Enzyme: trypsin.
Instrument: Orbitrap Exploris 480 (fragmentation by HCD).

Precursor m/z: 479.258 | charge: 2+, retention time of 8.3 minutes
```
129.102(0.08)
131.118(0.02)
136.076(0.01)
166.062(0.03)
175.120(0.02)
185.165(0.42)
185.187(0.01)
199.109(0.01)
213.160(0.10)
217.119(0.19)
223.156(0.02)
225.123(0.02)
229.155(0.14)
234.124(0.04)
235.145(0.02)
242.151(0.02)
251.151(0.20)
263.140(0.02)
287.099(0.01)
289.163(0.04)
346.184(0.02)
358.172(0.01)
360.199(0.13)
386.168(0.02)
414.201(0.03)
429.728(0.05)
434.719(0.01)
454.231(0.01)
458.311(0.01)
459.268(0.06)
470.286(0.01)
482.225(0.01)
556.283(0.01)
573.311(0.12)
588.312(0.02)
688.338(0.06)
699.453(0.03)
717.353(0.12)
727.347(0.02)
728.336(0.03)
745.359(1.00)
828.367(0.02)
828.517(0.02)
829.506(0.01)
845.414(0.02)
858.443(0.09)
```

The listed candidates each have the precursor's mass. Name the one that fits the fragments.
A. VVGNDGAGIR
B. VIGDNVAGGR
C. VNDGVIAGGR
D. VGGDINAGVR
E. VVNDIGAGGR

Pick B, VIGDNVAGGR.

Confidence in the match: almost certain
Fragment assignments:
y8: 745.36
a2: 185.17
y4: 360.20
y6: 573.31
b2: 213.16
y9: 858.44
y5: 459.27
y7: 688.34
y9^2: 429.73
y3: 289.16
y8-NH3: 728.34
int GDNV: 386.17
y1: 175.12
y8-H2O: 727.35
b5-NH3: 482.23
int GDN: 287.10
y6-NH3: 556.28